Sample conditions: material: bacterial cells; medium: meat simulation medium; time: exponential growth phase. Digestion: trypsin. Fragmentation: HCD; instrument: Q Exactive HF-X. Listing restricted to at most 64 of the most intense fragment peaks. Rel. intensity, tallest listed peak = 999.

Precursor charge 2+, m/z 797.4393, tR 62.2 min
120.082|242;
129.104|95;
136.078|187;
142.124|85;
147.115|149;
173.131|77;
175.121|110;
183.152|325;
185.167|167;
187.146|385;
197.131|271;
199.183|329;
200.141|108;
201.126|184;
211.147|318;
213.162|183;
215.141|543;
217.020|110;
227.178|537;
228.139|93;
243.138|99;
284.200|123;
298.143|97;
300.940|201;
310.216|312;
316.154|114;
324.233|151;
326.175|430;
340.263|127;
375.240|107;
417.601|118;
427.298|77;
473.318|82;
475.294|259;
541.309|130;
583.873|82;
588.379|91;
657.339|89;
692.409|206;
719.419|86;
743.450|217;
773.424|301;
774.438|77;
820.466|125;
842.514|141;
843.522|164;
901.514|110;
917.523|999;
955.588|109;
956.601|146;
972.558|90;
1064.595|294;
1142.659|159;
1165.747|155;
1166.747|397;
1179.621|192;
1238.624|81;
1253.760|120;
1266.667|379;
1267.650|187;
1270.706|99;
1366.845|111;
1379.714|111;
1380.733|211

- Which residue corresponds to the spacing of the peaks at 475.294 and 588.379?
  The distance between the peaks is 113.085, which fits the residue mass of leucine or isoleucine (L/I), 113.084.

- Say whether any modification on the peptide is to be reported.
  No reportable modification.

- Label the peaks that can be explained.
  m/z 147.12: y1 +K
m/z 475.29: y4 +TNL
m/z 588.38: y5 +I
m/z 719.42: y6 +M
m/z 820.47: y7 +T
m/z 917.52: y8 +P
m/z 1064.60: y9 +F
m/z 1179.62: y10 +D
m/z 1266.67: y11 +S
m/z 215.14: b2 +LT
m/z 129.10: y1-H2O
m/z 197.13: b2-H2O
m/z 310.22: b3-H2O
m/z 187.15: a2
m/z 298.14: internal-LSD-H2O
m/z 316.15: internal-LSD
m/z 120.08: imm. F

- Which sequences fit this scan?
  1. LTLSDFPTMITNLK, probability 0.99